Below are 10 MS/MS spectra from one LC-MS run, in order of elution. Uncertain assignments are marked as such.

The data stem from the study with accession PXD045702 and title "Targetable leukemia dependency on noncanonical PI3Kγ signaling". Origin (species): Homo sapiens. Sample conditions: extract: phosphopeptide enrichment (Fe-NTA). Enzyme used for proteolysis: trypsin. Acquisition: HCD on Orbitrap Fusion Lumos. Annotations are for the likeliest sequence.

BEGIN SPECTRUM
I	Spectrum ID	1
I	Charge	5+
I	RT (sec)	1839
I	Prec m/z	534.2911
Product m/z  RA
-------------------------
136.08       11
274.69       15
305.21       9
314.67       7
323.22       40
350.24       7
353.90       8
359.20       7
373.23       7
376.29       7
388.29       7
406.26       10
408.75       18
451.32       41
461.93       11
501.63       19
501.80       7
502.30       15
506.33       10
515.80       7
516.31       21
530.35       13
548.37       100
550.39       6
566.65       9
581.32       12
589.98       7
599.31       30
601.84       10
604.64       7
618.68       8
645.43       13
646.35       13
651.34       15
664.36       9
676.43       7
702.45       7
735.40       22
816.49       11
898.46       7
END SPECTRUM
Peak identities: none made
Rank 1: no peptide assigned

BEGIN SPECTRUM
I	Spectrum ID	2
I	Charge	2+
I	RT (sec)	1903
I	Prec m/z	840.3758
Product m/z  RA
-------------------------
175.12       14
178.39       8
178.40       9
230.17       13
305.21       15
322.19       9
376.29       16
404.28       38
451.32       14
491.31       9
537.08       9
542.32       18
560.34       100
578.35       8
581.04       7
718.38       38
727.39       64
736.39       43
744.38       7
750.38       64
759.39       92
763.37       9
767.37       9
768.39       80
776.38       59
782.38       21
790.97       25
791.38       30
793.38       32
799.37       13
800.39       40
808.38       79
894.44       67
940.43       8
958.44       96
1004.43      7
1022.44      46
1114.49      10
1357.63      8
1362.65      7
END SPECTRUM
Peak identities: 175.12 is y1, 1022.44 is y9, 404.28 is b1, 491.31 is b2, 958.44 is y9-CH4SO, 1004.43 is y9-H2O, 560.34 is b3-H3PO4, 376.29 is a1, 791.38 is precursor-H3PO4²⁺, 808.38 is precursor-CH4SO²⁺, 305.21 is cleaved tag
Rank 1: [+304.2071]-VSS[+79.9663]PPNAM[+15.9949]M[+15.9949]SSR (very likely)
Precursor error: -0.6 ppm | Share of listed intensity explained: 36% | Bonds covered: 4 of 11 | Stretches of unproven order: P4-S11

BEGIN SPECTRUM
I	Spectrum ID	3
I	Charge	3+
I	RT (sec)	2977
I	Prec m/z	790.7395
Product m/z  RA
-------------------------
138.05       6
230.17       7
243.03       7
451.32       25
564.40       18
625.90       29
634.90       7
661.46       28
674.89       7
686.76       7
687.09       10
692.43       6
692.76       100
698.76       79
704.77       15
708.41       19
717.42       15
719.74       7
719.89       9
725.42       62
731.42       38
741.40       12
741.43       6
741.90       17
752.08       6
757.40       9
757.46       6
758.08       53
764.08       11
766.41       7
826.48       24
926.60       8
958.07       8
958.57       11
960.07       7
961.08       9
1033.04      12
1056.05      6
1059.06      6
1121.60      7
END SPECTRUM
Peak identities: none made
Rank 1: not identified

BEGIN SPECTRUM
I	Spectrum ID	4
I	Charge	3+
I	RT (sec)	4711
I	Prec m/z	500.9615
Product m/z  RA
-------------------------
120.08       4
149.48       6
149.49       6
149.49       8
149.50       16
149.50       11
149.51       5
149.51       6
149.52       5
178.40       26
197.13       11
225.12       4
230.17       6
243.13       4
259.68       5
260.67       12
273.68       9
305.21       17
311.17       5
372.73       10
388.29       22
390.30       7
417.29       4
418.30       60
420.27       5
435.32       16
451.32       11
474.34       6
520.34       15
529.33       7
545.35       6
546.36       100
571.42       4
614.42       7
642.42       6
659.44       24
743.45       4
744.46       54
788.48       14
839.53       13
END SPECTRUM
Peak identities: none made
Rank 1: none found

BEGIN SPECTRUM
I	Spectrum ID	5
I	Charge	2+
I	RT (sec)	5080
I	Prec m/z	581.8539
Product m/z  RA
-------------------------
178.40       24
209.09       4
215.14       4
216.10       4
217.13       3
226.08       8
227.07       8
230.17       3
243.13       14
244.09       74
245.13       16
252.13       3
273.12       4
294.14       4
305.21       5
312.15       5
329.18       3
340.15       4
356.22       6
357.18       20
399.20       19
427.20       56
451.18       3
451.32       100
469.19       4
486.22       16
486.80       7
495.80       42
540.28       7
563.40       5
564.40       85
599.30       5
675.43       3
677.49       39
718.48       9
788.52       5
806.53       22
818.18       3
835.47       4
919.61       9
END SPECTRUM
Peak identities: 451.32 is y1, 564.40 is y2, 677.49 is y3, 486.22 is b5, 599.30 is b6, 305.21 is cleaved tag
Rank 1: [+42.0106]-ADSGLLLK[+304.2071] (toss-up)

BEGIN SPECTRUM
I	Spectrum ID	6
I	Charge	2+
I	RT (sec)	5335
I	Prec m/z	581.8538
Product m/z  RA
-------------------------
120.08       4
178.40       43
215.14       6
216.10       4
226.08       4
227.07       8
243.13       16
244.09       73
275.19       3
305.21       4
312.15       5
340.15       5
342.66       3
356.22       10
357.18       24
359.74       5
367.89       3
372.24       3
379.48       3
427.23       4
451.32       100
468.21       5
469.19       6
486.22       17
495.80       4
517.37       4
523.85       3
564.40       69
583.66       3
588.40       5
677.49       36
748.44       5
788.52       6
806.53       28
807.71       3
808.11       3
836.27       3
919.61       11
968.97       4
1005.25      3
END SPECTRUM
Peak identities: 451.32 is y1, 564.40 is y2, 677.49 is y3, 486.22 is b5, 468.21 is b5-H2O, 305.21 is cleaved tag
Rank 1: [+42.0106]-ADSGLLLK[+304.2071] (toss-up)

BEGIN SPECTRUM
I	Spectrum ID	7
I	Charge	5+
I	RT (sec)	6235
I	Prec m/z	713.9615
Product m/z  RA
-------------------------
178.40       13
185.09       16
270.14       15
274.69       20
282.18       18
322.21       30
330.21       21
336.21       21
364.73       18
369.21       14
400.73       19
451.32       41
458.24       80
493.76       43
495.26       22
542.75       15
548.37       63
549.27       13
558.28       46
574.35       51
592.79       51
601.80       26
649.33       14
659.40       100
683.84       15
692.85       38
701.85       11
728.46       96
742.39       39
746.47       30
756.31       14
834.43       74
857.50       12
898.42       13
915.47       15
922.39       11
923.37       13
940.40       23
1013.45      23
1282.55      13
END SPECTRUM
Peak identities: none made
Rank 1: none found

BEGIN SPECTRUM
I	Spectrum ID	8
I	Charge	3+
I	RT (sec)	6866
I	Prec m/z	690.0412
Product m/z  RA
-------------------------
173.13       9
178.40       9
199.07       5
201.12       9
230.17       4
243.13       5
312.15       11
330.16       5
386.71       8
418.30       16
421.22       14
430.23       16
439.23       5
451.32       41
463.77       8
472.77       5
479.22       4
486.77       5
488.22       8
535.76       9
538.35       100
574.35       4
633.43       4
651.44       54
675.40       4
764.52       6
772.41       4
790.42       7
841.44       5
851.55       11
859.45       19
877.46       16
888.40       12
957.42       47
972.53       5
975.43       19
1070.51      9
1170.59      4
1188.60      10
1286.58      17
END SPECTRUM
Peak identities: 451.32 is y1, 538.35 is y2, 651.44 is y3, 764.52 is y4, 851.55 is y5, 418.30 is b1, 888.40 is b5, 975.43 is b6, 633.43 is y3-H2O, 574.35 is b3-H3PO4, 675.40 is b4-H3PO4, 790.42 is b5-H3PO4, 877.46 is b6-H3PO4, 957.42 is b6-H2O, 1070.51 is b7-H2O, 1286.58 is b9-H2O, 173.13 is SL-CO internal, 201.12 is SL internal, 243.13 is LE internal, 312.15 is SLE-H2O internal, 330.16 is SLE internal
Rank 1: [+304.2071]-LSS[+79.9663]TDSLESLLSK[+304.2071] (toss-up) or [+304.2071]-LS[+79.9663]STDSLESLLSK[+304.2071] (long shot) or [+304.2071]-LSST[+79.9663]DSLESLLSK[+304.2071] (long shot)
Localization is not certain.

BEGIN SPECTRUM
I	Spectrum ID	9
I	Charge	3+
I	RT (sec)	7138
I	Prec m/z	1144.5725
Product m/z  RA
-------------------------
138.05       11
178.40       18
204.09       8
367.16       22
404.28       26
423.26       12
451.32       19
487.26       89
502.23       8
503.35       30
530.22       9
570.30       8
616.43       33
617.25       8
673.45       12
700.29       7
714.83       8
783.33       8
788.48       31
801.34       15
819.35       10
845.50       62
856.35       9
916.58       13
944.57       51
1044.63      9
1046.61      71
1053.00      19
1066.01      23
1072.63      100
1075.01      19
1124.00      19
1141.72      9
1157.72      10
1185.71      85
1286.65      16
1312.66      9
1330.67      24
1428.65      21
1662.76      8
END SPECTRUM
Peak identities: 487.26 is y5, 856.35 is y8, 1428.65 is y14, 714.83 is y14²⁺, 1124.00 is y22²⁺, 404.28 is b1, 503.35 is b2, 616.43 is b3, 673.45 is b4, 788.48 is b5, 845.50 is b6, 944.57 is b7, 1072.63 is b8, 1185.71 is b9, 570.30 is y6-H3PO4, 1330.67 is y14-H3PO4, 1075.01 is y22-H3PO4²⁺, 916.58 is a7, 1044.63 is a8, 1157.72 is a9, 367.16 is PPGD internal, 530.22 is PPGDY internal, 617.25 is PPGDYS internal
Rank 1: [+304.2071]-VVLGDGVQLPPGDYSTTPGGTLFSTT[+79.9663]PGGTR (very likely)
Precursor error: -0.7 ppm | Share of listed intensity explained: 72% | Bonds covered: 12 of 30 | Stretches of unproven order: P10-T17, P18-F23, S24-T26, P27-R31

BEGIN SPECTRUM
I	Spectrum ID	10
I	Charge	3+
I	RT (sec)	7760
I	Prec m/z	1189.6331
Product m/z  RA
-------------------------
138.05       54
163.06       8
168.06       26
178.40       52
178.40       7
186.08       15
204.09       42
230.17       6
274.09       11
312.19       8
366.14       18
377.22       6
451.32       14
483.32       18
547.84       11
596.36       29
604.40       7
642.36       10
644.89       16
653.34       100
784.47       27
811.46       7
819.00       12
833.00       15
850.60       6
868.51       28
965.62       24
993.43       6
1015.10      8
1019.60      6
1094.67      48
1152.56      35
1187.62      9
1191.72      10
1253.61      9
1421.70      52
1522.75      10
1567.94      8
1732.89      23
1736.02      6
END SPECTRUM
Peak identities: none made
Rank 1: no reliable match